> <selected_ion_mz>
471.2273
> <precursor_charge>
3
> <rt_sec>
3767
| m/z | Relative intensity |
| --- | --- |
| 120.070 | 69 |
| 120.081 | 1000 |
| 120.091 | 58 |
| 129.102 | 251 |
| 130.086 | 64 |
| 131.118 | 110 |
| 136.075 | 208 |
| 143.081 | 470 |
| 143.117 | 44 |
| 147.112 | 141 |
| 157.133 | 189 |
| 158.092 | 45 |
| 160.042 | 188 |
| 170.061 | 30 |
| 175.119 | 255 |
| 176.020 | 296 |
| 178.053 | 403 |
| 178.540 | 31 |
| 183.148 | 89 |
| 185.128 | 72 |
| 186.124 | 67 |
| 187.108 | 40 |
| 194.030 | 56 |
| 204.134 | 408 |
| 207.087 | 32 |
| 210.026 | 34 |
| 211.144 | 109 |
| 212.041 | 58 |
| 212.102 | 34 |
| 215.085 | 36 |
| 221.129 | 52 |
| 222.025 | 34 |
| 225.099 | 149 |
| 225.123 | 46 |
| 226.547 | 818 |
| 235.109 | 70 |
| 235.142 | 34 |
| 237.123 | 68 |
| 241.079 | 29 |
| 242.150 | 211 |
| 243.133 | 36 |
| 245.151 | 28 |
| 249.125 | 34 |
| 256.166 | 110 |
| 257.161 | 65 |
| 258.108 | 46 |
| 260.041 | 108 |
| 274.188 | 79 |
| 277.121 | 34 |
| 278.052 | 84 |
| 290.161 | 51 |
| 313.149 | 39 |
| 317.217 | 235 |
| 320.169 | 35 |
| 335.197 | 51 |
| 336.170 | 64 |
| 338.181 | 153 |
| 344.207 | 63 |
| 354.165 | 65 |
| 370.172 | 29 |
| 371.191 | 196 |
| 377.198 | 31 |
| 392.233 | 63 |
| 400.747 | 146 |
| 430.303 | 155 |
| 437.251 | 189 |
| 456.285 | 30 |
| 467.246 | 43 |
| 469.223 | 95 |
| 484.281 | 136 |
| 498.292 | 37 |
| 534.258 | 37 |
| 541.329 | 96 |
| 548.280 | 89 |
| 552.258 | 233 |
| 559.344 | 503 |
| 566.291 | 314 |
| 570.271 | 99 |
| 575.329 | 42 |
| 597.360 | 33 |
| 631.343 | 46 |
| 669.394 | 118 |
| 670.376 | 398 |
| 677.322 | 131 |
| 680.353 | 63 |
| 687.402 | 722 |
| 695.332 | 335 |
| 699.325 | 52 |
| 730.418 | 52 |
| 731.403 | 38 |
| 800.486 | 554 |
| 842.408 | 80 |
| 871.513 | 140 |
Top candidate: HSLMTFEEYVR (99%)
Modified residues: none
Chemical formula: C63H94N16O19S
Theoretical neutral mass: 1410.6602 Da
Explained intensity: 28%
Cleavages seen: 9 of 10
From protein: HD domain-containing protein (CBS1_04845, A0ABX5QSN6)
Species: Fervidobacterium changbaicum
Observed mass: 1410.660 Da
Stretches of unproven order: H1-S2
Fragment assignments: imm. F at 120.081, imm. Y at 136.075, y1-17 at 158.092, y1 at 175.119, b2-18 at 207.087, b2 at 225.099, y2-17 at 257.161, y2 at 274.188, b3-18 at 320.169, b3 at 338.181, y3 at 437.251, b4 at 469.223, y4-18 at 548.280, b5-18 at 552.258, y4 at 566.291, b5 at 570.271, y5-18 at 677.322, y5 at 695.332, b6-18 at 699.325, y6 at 842.408

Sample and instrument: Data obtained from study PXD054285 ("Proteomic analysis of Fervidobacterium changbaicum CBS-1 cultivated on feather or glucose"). Sample from Fervidobacterium changbaicum. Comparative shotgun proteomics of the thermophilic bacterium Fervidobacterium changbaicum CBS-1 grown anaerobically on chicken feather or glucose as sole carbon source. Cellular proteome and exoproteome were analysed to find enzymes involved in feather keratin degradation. Experimental condition: strain: CBS-1; genome: CP026721. The proteins were cleaved with trypsin. The instrument used was Orbitrap Exploris 480.